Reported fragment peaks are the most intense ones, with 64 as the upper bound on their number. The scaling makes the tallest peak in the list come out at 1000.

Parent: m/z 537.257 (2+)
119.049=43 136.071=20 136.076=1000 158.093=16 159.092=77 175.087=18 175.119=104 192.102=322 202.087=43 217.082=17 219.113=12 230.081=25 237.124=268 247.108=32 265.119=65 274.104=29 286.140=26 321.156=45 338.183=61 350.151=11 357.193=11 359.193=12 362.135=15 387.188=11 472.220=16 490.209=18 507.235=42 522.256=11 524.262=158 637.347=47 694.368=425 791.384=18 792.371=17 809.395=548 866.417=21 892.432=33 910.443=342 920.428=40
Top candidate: YTDGLWYR
P(correct): 99%
Modifications: none
Formula: C51H68N12O14
Bonds covered: 7 of 7
Residues the ladder does not order: none
Peak annotations: 136.076 -> immonium Y, 809.395 -> y6, 694.368 -> y5, 910.443 -> y7, 237.124 -> a2, 524.262 -> y3, 175.119 -> y1, 159.092 -> immonium W, 265.119 -> b2, 338.183 -> y2, 637.347 -> y4, 321.156 -> y2-NH3, 507.235 -> y3-NH3, 892.432 -> y7-H2O, 247.108 -> b2-H2O, 274.104 -> int(TDG), 286.140 -> int(DGL), 791.384 -> y6-H2O, 792.371 -> y6-NH3, 217.082 -> int(TD), 472.220 -> int(DGLW), 158.093 -> y1-NH3, 362.135 -> b3-H2O, 387.188 -> int(TDGL), 357.193 -> int(GLW), 350.151 -> int(WY)

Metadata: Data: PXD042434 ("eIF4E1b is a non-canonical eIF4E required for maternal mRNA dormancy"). The sample comes from Danio rerio. Digestion enzyme: trypsin. Dissociation method: HCD.